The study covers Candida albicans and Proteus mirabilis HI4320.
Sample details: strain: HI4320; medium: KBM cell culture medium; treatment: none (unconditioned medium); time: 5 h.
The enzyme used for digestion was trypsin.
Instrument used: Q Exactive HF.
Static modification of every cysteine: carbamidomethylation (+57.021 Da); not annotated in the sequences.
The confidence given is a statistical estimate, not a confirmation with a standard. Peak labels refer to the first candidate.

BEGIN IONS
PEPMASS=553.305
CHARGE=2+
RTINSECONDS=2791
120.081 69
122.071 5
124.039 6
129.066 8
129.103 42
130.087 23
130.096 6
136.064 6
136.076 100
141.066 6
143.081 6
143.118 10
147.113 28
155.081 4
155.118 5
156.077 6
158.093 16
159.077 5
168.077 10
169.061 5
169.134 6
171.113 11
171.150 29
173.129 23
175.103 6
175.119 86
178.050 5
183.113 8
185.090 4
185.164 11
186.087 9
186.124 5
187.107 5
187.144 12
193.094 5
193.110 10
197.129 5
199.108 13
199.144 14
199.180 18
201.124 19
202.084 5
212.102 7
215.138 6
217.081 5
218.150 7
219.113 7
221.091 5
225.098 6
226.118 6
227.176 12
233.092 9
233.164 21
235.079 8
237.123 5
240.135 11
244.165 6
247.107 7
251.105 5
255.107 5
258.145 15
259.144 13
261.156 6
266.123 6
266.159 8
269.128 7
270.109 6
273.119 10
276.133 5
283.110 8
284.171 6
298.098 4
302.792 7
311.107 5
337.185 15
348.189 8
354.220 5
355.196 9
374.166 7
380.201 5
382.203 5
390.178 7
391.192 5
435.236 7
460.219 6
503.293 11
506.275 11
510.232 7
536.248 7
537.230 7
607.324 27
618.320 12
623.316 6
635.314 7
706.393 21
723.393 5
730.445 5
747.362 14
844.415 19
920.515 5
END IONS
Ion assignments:
175.119 y(1) +R
506.275 y(4) +VMT
607.324 y(5) +T
706.393 y(6) +V
920.515 y(8) +TI
186.087 b(2) +QG
390.178 y(3)-NH3
168.077 b(2)-H2O
169.061 b(2)-NH3
269.128 b(3)-H2O
270.109 b(3)-NH3
158.093 a(2)
Hits:
1. QGTIVTVMTR [99%]
PTMs: none; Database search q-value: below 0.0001; Protein: DUF1116 domain-containing protein (PMI2201, B4F1R8); Taxon: Proteus mirabilis; Precursor neutral mass: 1104.595 Da; Stretches of unproven order: Q1-G2, T3-I4, V7-T9